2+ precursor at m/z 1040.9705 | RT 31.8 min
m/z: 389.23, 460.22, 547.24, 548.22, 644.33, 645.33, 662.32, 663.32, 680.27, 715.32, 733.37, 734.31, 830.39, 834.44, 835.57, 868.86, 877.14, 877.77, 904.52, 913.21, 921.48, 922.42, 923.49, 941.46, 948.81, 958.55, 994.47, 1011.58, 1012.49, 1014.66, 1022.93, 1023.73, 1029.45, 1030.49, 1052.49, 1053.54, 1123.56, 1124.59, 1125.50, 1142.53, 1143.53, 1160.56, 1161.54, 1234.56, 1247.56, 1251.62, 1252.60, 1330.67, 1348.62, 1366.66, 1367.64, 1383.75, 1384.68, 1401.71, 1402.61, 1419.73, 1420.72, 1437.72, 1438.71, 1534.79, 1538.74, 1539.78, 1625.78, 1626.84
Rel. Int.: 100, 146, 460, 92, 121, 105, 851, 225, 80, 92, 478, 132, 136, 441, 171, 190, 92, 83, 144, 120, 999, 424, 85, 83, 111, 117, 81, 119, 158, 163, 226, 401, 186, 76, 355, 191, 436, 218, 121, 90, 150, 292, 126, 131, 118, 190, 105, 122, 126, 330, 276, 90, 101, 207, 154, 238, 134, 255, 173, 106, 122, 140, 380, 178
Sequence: ANAAQSTADQAMSTAN(deam)SANQK
Confidence: 90%
Runners-up: ANAAQSTADQAMSTANSAN(deam)QK, 5%
Theoretical neutral mass: 2079.9127 Da; Backbone bonds with an ion: 15 of 20; Source protein: Lipoprotein (BAE27_07900, A0A1E7YZ59); Precursor neutral mass: 2079.926 Da
Annotation (top candidate): 389.23: y3, 460.22: y4, 547.24: y5, 548.22: y5 M+1, 644.33: b7, 662.32: y6, 663.32: y6 M+1, 715.32: b8, 733.37: y7, 734.31: y7 M+1, 830.39: b9, 834.44: y8, 835.57: y8 M+1, 913.21: y18(2+), 921.48: y9, 922.42: y9 M+1, 941.46: b10-NH3, 958.55: b10, 1011.58: b11-H2O, 1012.49: b11-NH3, 1029.45: b11, 1030.49: b11 M+1, 1052.49: y10, 1053.54: y10 M+1, 1123.56: y11, 1124.59: y11 M+1, 1142.53: b12-H2O, 1143.53: b12-NH3, 1160.56: b12, 1161.54: b12 M+1, 1234.56: y12-NH3, 1247.56: b13, 1251.62: y12, 1252.60: y12 M+1, 1330.67: b14-H2O, 1348.62: b14, 1366.66: y13, 1367.64: y13 M+1, 1401.71: b15-H2O, 1419.73: b15, 1420.72: b15 M+1, 1437.72: y14, 1438.71: y14 M+1, 1534.79: b16, 1538.74: y15, 1539.78: y15 M+1, 1625.78: y16, 1626.84: y16 M+1

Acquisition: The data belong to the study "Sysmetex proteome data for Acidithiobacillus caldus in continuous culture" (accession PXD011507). The sample analysed here came from Acidithiobacillus caldus. Experimental condition: strain: DSM 8584; genome: GCF_000175575.2; setting: axenic continuous culture, 38 °C; medium: Mackintosh basal salt medium with 5 mM potassium tetrathionate, pH 2.0. Protein cleavage by trypsin. The instrument in this experiment was LTQ Orbitrap Elite; ions were fragmented by CID. Fragment masses are of low resolution, good to about 0.5 m/z.